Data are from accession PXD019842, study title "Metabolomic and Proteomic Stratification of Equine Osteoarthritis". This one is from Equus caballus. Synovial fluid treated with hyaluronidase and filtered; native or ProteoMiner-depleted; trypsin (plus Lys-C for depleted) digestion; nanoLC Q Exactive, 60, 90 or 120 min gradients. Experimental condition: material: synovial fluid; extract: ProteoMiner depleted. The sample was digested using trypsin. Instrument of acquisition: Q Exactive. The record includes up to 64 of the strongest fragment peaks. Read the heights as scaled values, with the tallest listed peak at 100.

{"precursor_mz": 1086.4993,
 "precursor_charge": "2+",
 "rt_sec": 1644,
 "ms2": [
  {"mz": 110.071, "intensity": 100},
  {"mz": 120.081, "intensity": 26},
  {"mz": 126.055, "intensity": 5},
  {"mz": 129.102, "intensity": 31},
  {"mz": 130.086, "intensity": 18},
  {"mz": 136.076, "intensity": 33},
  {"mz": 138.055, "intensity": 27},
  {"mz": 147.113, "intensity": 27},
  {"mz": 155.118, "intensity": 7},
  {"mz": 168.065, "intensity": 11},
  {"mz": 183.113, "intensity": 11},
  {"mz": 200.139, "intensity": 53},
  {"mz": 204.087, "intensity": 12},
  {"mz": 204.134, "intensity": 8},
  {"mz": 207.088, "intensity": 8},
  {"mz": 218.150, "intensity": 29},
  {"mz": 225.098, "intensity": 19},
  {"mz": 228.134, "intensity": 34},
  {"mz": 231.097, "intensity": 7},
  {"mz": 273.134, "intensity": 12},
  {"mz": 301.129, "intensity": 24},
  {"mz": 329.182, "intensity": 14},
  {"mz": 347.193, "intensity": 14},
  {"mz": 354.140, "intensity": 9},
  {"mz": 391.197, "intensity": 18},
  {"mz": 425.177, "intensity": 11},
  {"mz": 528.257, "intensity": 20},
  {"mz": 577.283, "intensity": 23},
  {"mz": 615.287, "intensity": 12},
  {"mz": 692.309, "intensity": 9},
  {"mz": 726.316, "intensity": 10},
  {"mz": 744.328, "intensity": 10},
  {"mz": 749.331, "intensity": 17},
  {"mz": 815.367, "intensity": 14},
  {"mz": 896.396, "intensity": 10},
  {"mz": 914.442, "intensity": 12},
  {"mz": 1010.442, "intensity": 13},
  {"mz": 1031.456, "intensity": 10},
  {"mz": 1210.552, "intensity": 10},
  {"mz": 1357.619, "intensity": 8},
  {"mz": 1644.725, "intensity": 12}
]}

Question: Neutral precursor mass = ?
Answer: In daltons, 2170.984, from (m/z − 1.00728) × 2.

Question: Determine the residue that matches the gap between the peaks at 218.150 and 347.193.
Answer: The step is 129.043; glutamate (E) has residue mass 129.043 and matches it.

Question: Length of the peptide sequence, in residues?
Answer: 19 residues in total.

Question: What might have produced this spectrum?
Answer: NLYHSEAFSINFGDTEEAK (99%)

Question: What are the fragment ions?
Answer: y1 (147.11) | y2 (218.15) | y3 (347.19) | y5 (577.28) | y6 (692.31) | y7 (749.33) | y8 (896.40) | y9 (1010.44) | y11 (1210.55) | y12 (1357.62) | y15 (1644.73) | b2 (228.13) | b3 (391.20) | b4 (528.26) | b5 (615.29) | b6 (744.33) | b7 (815.37) | y1-H2O (129.10) | y1-NH3 (130.09) | y3-H2O (329.18) | b6-H2O (726.32) | b9-H2O (1031.46) | a2 (200.14) | int HS-H2O (207.09) | int HS (225.10) | int TE (231.10) | int YH-CO (273.13) | int YH (301.13) | int HSE (354.14) | int HSEA (425.18) | imm(H) (110.07) | imm(F) (120.08) | imm(Y) (136.08)

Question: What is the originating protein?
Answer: Serpin family A member 1 (SERPINA1, A0A5F5PRE7), residues 163 to 181 (shared; other genes: 3).

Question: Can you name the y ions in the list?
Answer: y1, y2, y3, y5, y6, y7, y8, y9, y11, y12 and y15.

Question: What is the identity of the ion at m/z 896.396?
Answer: Identity of m/z 896.396: y8 - the last 8 residues (FGDTEEAK), charge 1+.